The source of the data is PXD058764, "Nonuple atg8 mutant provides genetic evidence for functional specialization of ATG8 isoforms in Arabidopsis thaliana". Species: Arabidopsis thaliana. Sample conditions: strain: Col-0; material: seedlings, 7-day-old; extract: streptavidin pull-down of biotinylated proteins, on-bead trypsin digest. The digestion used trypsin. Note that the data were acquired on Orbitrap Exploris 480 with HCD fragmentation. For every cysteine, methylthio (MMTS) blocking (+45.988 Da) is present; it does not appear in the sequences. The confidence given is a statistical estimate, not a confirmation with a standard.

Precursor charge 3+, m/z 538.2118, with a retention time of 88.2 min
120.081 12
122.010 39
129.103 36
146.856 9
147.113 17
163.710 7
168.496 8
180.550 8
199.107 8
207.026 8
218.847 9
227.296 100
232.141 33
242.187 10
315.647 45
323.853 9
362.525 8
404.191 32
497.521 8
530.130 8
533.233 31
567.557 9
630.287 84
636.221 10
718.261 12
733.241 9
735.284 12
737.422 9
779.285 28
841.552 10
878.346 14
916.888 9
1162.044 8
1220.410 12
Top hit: GSCNIDVVCPEGDGR
Confidence: firm
Modified residues: only the fixed ones | Elemental formula: C61H101N19O24S4 | Theoretical neutral mass: 1611.6150 Da | Error: -0.9 ppm | Share of listed intensity explained: 45% | Bonds covered: 7 of 14 | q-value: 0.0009 | Protein match: Protease 1 (P15636) | Order not fixed by the main ion series: G1-D6, G12-D13, G14-R15
Assigned peaks:
y2: 232.141
y6(2+): 315.647
y4: 404.191
y5: 533.233
y6: 630.287
b6: 636.221
b7-NH3: 718.261
b7: 735.284
y7: 779.285
y8: 878.346